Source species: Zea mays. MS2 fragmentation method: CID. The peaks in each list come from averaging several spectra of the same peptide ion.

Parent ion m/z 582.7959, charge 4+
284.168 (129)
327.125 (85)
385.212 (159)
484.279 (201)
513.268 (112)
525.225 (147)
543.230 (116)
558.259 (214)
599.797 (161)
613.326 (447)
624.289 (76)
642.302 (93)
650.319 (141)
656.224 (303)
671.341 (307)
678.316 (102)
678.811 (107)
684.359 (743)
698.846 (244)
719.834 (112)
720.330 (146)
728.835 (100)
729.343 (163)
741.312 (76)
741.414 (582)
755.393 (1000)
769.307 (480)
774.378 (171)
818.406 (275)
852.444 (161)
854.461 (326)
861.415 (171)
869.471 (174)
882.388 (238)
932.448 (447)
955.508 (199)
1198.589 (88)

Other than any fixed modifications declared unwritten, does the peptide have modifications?
Yes, namely deamidation on N11.

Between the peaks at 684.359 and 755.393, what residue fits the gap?
The gap is 71.034, which matches alanine (A), residue mass 71.037.

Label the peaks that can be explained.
{"284.17": "y2", "385.21": "y3", "484.28": "y4", "613.33": "y5", "684.36": "y6", "755.39": "y7", "854.46": "y8", "955.51": "y9", "1198.59": "y12", "599.80": "y12++", "650.32": "y13++", "698.85": "y14++", "558.26": "b5", "671.34": "b6", "818.41": "b7", "932.45": "b8", "678.32": "b13-H2O++", "678.81": "b13-NH3++", "728.84": "b14-H2O++", "513.27": "int(YVHL)", "543.23": "int(PTN(+0.98)GAT)", "729.34": "b14-H2O++ iso1"}

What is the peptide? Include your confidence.
ASYVHLFNPTN(+0.98)GATVAAEVTHK
Assignment confidence: 0.99
Not ruled out: nothing close

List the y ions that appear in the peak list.
y2, y3, y4, y5, y6, y7, y8, y9, y12, y13 and y14.

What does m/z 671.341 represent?
The ion b6 accounts for m/z 671.341: the first 6 residues (ASYVHL), charge 1+.

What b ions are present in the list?
b5, b6, b7 and b8.

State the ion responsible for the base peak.
The ion y7 accounts for m/z 755.393: the last 7 residues (AAEVTHK), charge 1+.